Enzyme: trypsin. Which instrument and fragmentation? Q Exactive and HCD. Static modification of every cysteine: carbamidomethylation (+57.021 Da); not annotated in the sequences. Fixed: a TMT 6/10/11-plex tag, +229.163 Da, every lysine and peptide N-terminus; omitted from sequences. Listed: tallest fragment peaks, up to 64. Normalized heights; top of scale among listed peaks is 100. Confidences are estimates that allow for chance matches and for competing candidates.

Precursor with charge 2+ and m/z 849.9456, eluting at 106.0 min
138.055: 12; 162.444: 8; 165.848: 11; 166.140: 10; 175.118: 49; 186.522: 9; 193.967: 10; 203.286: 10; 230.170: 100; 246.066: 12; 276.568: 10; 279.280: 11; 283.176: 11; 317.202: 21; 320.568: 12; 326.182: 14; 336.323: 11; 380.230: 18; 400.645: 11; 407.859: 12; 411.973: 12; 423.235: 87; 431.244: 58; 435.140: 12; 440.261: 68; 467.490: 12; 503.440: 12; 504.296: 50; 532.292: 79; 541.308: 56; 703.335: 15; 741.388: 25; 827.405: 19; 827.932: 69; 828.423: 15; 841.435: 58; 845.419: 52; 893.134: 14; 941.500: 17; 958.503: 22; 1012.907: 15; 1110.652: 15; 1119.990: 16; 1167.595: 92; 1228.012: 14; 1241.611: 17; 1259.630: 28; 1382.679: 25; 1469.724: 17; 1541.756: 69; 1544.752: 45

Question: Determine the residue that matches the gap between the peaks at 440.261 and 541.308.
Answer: They sit 101.047 apart, and that matches threonine (T) (residue mass 101.048).

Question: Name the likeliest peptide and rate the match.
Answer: SNTPESIAETPPAR
Posterior probability: 99%

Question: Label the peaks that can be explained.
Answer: {"y1": 175.118, "y4": 440.261, "y5": 541.308, "y7": 741.388, "y9": 941.500, "y11": 1167.595, "y13": 1382.679, "b1": 317.202, "b2": 431.244, "b3": 532.292, "b6": 845.419, "b7": 958.503, "b10": 1259.630, "y3-NH3": 326.182, "y4-NH3": 423.235, "b6-H2O": 827.405, "b10-H2O": 1241.611, "a3": 504.296, "parent-NH3 2+": 841.435, "tag ion": 230.170}

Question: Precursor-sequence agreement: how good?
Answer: Theoretical m/z 849.9466; mass error -1.2 ppm.

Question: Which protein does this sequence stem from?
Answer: Insulin receptor substrate 2 (IRS2, Q9Y4H2), residues 518 to 531.